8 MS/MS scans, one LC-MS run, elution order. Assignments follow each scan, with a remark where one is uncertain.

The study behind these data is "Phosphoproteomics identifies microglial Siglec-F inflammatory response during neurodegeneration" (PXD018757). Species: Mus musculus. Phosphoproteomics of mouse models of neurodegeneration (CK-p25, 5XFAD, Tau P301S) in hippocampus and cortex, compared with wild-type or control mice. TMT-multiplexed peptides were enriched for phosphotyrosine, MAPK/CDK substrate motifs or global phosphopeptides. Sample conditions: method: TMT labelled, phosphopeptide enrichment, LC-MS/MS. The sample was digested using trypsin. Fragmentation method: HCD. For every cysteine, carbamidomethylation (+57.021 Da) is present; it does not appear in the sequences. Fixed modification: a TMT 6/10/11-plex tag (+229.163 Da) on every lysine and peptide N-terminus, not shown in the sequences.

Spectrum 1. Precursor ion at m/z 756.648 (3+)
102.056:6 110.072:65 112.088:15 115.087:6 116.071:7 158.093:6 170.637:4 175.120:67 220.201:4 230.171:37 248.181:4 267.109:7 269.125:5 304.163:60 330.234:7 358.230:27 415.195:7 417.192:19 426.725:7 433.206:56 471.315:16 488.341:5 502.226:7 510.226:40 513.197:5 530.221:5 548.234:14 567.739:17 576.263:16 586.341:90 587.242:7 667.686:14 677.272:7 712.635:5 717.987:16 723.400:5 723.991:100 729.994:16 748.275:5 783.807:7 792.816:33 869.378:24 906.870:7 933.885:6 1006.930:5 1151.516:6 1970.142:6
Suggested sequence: QLDHES[Phospho]DDADREDEER
Posterior probability: 0.99
Peaks accounted for: imm E at 102.056, imm H at 110.072, imm R-NH3 at 112.088, y1-NH3 at 158.093, y1 at 175.120, cleaved tag at 230.171, int HE at 267.109, y2 at 304.163, a1 at 330.234, b1 at 358.230, y3-H2O at 415.195, y6^2 at 417.192, b5^2 at 426.725, y3 at 433.206, b2 at 471.315, b6^2 at 510.226, y4-H2O at 530.221, y4 at 548.234, b7^2 at 567.739, b8-H3PO4^2 at 576.263, b3 at 586.341, y5 at 677.272, b4 at 723.400, p-H3PO4^3 at 723.991, y13-H3PO4^2 at 792.816, b13-H3PO4^2 at 869.378, y15-H3PO4^2 at 906.870, b8-H3PO4 at 1151.516

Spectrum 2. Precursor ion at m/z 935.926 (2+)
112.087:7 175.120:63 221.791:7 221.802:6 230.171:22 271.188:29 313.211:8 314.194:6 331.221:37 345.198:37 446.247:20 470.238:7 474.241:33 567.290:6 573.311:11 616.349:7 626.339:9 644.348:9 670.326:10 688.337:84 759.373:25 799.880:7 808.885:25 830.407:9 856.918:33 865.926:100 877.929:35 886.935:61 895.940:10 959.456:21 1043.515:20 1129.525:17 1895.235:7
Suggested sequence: DEVDAAEST[Phospho]PTDRR
Posterior probability: 0.75
Other possibilities: DEVDAAES[Phospho]TPTDRR (prob. 0.15); DEVDAAESTPT[Phospho]DRR (prob. 0.10)
Same sequence; the site is what is uncertain.
Peaks accounted for (first sequence): imm R-NH3 at 112.087, y1 at 175.120, cleaved tag at 230.171, y2-H2O at 313.211, y2-NH3 at 314.194, y2 at 331.221, b1 at 345.198, y3 at 446.247, int PTDR at 470.238, b2 at 474.241, b3 at 573.311, y5-H2O at 626.339, y5 at 644.348, b4-H2O at 670.326, b4 at 688.337, b5 at 759.373, b13-H3PO4^2 at 799.880, b6 at 830.407, p-H3PO4^2 at 886.935, b7 at 959.456, b9-H3PO4 at 1129.525

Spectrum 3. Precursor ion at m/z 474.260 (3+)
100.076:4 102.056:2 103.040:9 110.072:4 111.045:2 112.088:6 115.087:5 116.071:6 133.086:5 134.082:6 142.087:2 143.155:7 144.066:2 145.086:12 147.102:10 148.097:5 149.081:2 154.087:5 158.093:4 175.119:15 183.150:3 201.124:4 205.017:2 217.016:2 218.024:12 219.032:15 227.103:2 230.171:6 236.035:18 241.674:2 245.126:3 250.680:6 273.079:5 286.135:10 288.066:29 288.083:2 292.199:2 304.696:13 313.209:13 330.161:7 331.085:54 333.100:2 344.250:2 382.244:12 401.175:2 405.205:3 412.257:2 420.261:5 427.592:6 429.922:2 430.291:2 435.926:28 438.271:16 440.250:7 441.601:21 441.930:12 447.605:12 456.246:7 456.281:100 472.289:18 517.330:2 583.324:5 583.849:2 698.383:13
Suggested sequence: RRT[Phospho]PEPLSR
Posterior probability: 0.90
Peaks accounted for: imm E at 102.056, imm R-NH3 at 112.088, y1-NH3 at 158.093, y1 at 175.119, cleaved tag at 230.171, y2-NH3 at 245.126, b3-H3PO4^2 at 313.209, p-H3PO4^3 at 441.601, y4 at 472.289, y5-H2O at 583.324, y6 at 698.383

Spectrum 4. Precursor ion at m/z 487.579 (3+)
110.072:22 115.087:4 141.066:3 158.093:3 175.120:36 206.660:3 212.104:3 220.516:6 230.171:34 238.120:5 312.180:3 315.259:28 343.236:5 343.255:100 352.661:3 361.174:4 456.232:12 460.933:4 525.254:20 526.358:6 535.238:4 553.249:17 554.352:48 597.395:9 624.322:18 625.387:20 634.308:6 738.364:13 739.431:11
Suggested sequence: IPNANVS[Phospho]GSHR
Posterior probability: 0.98
Peaks accounted for: imm H at 110.072, y1-NH3 at 158.093, y1 at 175.120, int PN at 212.104, cleaved tag at 230.171, y2 at 312.180, a1 at 315.259, b1 at 343.255, y4 at 456.232, y5-H3PO4 at 525.254, a3 at 526.358, b3 at 554.352, a4 at 597.395, y6-H3PO4 at 624.322, b4 at 625.387, y7-H3PO4 at 738.364, b5 at 739.431

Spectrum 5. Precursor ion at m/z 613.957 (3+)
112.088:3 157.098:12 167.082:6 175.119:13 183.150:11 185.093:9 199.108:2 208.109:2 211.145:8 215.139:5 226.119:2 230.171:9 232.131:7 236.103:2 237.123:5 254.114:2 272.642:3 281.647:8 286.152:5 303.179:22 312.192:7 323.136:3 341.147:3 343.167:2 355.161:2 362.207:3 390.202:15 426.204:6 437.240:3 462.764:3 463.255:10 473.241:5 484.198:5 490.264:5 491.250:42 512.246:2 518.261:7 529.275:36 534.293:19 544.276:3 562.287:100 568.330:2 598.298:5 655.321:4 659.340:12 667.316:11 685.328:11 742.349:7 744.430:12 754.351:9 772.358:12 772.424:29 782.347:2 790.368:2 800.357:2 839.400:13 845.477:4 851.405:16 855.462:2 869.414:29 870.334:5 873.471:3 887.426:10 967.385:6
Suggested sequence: CTAPLTPSSS[Phospho]PEQR
Posterior probability: 0.98
Peaks accounted for: imm R-NH3 at 112.088, int PS-CO at 157.098, int PS-H2O at 167.082, y1 at 175.119, int PL-CO at 183.150, int PS at 185.093, int TP at 199.108, int PL at 211.145, int LT at 215.139, cleaved tag at 230.171, y2-NH3 at 286.152, y2 at 303.179, int PLT at 312.192, y6-H3PO4^2 at 343.167, int PEQ at 355.161, a1 at 362.207, b1 at 390.202, a2 at 463.255, b2-H2O at 473.241, y8^2 at 484.198, b2 at 491.250, y4-NH3 at 512.246, y4 at 529.275, a3 at 534.293, b3-H2O at 544.276, b3 at 562.287, y5-H3PO4 at 598.298, b4 at 659.340, y6-H3PO4 at 685.328, a5 at 744.430, y7-H3PO4 at 772.358, b5 at 772.424, a6 at 845.477, b6-H2O at 855.462, y8-H3PO4 at 869.414, y7 at 870.334, b6 at 873.471, y8 at 967.385

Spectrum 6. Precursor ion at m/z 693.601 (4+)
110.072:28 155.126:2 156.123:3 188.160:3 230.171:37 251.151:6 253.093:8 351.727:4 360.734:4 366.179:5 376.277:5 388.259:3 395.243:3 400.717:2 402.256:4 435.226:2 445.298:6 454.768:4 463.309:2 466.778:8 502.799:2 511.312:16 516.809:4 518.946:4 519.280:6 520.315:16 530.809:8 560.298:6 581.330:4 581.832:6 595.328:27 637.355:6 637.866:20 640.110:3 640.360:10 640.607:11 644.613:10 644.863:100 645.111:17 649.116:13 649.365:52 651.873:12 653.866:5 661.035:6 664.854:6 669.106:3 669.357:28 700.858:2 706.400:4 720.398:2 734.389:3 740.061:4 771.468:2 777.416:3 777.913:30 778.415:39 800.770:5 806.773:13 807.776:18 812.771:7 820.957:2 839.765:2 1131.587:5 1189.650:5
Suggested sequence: SKEEQELHDIHS[Phospho]T[Phospho]RSK
Posterior probability: 0.70
Other possibilities: SKEEQELHDIHS[Phospho]TRS[Phospho]K (prob. 0.25)
Same sequence; the site is what is uncertain.
Peaks accounted for (first sequence): imm H at 110.072, cleaved tag at 230.171, y4-H3PO4^2 at 351.727, int LHD at 366.179, y1 at 376.277, y4^2 at 400.717, b3^2 at 402.256, y5-H3PO4^2 at 435.226, y2-H2O at 445.298, y2 at 463.309, b4^2 at 466.778, b9^3 at 518.946, b9^3 13C at 519.280, b5^2 at 530.809, y7-H3PO4^2 at 560.298, b6^2 at 595.328, b7^2 at 651.873, p-H3PO4^4 at 669.106, b8^2 at 720.398, b9^2 at 777.913, b9^2 13C at 778.415, b6 at 1189.650

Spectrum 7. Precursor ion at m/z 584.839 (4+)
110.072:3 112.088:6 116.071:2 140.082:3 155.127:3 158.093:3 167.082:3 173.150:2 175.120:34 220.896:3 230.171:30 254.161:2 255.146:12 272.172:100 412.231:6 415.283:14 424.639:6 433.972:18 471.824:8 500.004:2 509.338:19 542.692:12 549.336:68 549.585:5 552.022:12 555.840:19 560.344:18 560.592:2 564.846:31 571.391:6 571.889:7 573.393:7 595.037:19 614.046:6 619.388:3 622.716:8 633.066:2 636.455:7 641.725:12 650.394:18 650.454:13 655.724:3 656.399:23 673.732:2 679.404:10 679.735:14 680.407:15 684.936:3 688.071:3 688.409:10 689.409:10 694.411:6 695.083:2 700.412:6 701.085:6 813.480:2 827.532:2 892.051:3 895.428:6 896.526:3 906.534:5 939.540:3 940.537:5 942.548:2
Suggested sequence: IKELKPEQETT[Phospho]PR
Posterior probability: 0.90
Other possibilities: IKELKPEQET[Phospho]TPR (prob. 0.10)
Same sequence; the site is what is uncertain.
Peaks accounted for (first sequence): imm R-NH3 at 112.088, y1-NH3 at 158.093, y1 at 175.120, cleaved tag at 230.171, y2-H2O at 254.161, y2-NH3 at 255.146, y2 at 272.172, b3^2 at 415.283, b5^3 at 433.972, b4^2 at 471.824, b7^3 at 509.338, b8^3 at 552.022, p-H3PO4^4 at 560.344, p-H3PO4^4 13C at 560.592, b9^3 at 595.037, b5^2 at 650.454, b8^2 at 827.532, b9^2 at 892.051

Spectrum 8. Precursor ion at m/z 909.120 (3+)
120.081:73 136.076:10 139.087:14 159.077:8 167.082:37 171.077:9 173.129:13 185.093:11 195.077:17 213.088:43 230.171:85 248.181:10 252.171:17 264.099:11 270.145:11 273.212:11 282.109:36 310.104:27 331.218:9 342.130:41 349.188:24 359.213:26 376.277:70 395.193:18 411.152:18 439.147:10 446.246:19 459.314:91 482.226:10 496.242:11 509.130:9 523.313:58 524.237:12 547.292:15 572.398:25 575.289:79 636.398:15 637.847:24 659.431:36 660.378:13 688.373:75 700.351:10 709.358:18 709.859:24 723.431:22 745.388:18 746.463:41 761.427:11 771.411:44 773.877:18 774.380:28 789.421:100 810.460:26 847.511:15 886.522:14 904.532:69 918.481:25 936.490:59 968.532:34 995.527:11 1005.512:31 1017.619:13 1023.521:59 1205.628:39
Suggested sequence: ESELTFSLS[Phospho]PDELGTSSIM[Oxidation]K
Posterior probability: 0.98
Peaks accounted for: imm F at 120.081, int GT at 159.077, int PD-CO at 185.093, int PD at 213.088, cleaved tag at 230.171, a1 at 331.218, int PDE at 342.130, b1 at 359.213, y1 at 376.277, b2 at 446.246, y2-CH4SO at 459.314, int S[Phospho]PDE at 509.130, y2 at 523.313, a3 at 547.292, y3-CH4SO at 572.398, b3 at 575.289, y3 at 636.398, y4-CH4SO at 659.431, a4 at 660.378, b4 at 688.373, y4 at 723.431, y5-CH4SO at 746.463, a5 at 761.427, b5-H2O at 771.411, b5 at 789.421, y5 at 810.460, y6-CH4SO at 847.511, y7-CH4SO at 904.532, b6-H2O at 918.481, b6 at 936.490, y7 at 968.532, a7 at 995.527, b7-H2O at 1005.512, y8-CH4SO at 1017.619, b7 at 1023.521, b9-H3PO4 at 1205.628